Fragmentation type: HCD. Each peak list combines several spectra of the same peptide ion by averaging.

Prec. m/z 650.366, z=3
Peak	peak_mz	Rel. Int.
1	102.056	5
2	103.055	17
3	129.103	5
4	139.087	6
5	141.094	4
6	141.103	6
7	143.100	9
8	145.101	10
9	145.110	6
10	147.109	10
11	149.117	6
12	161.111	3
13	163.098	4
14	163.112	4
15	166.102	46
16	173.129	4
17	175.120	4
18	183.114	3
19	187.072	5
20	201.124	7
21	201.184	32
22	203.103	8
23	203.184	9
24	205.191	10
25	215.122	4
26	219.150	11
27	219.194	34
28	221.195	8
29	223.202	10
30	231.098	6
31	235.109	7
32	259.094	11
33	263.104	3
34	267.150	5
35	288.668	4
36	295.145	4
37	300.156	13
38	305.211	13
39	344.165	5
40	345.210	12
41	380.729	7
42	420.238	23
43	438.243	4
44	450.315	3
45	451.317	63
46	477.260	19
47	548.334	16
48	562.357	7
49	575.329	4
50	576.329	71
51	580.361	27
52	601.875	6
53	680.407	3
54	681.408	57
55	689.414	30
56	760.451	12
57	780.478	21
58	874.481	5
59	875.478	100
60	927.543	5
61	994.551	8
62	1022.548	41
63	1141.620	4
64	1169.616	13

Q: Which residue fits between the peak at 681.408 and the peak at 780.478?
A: They sit 99.070 apart, and that matches valine (V) (residue mass 99.068).

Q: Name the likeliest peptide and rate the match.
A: [iTRAQ8plex]-DGVIADFFVTEK[iTRAQ8plex]
How sure: 0.99

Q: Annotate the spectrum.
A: y1 at 451.32; y2 at 580.36; y3 at 681.41; y4 at 780.48; y5 at 927.54; b1 at 420.24; b2 at 477.26; b3 at 576.33; b4 at 689.41; b5 at 760.45; b6 at 875.48; b7 at 1022.55; b8 at 1169.62; y2-18 at 562.36; a3 at 548.33; a7 at 994.55; a8 at 1141.62; internal-VT-28 at 173.13; internal-VT-18 at 183.11; internal-AD at 187.07; internal-VT at 201.12; internal-TE-28 at 203.10; internal-TE at 231.10; internal-DF-28 at 235.11; internal-DF at 263.10; internal-FF-28 at 267.15; internal-FF at 295.15; internal-IAD at 300.16; imm. E at 102.06; intact tag at 305.21

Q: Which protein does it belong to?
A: Cell shape-determining protein MreB (mreB, P0A9X4), residues 78 to 89.